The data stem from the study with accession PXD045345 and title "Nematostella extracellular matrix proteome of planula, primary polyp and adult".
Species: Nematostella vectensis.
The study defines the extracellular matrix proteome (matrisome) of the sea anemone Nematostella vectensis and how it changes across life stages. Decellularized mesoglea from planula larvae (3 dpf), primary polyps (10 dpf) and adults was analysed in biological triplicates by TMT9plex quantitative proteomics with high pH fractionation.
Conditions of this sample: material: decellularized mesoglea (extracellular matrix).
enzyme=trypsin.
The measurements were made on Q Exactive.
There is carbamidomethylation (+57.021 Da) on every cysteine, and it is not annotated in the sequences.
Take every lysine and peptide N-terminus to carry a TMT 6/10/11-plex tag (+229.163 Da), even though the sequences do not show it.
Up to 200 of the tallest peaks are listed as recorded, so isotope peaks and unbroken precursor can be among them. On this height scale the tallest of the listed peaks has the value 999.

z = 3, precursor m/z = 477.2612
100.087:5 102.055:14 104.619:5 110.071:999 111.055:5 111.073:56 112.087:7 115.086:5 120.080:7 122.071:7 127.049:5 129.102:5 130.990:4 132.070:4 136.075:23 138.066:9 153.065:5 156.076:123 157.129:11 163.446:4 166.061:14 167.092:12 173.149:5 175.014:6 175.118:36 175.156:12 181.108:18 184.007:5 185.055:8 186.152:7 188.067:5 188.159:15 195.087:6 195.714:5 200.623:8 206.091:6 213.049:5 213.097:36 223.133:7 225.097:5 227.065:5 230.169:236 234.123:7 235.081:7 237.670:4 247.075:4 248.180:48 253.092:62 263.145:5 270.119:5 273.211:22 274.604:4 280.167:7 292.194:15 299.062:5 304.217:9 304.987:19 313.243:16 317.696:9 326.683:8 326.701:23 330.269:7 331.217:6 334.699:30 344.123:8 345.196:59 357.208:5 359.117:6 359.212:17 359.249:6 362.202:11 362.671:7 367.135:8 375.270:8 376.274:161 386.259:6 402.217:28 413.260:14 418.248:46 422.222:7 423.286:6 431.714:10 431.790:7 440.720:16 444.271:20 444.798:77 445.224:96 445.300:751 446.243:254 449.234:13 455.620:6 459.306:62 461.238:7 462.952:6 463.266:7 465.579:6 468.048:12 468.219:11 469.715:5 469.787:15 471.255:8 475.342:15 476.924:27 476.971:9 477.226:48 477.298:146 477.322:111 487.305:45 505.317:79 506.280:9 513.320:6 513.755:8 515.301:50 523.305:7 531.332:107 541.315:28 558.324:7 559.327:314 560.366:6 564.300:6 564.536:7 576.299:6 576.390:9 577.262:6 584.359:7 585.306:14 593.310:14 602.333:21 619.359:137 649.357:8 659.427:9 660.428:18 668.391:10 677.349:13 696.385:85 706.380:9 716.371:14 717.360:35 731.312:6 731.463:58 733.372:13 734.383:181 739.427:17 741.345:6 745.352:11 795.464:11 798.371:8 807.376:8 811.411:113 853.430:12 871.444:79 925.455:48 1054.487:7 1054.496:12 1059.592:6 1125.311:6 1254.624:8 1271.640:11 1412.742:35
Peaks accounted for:
- 376.274: y1
- 505.317: y2
- 619.359: y3
- 734.383: y4
- 871.444: y5
- 345.196: b1
- 446.243: b2
- 559.327: b3
- 696.385: b4
- 811.411: b5
- 925.455: b6
- 1054.496: b7
- 359.249: y1-NH3
- 487.305: y2-H2O
- 602.333: y3-NH3
- 716.371: y4-H2O
- 717.360: y4-NH3
- 853.430: y5-H2O
- 541.315: b3-H2O
- 418.248: a2
- 531.332: a3
- 668.391: a4
- 471.255: parent-H2O^3
- 225.097: internal HD-CO
- 253.092: internal HD
- 359.117: internal DNE
- 367.135: internal HDN
- 102.055: imm. E
- 110.071: imm. H
- 230.169: whole tag
- 111.073: imm. H isotope
Best candidate: DTIHDNEK [confident]
PTMs: only the fixed ones
Formula: C55[13C]8H102N14[15N]2O21
Monoisotopic mass: 1428.7615 Da
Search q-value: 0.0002
From protein: Uncharacterized protein (NEMVEDRAFT_v1g238402, A7RHY2)
Protein positions: 535-542
Species: Nematostella vectensis
Order not shown by the fragments: none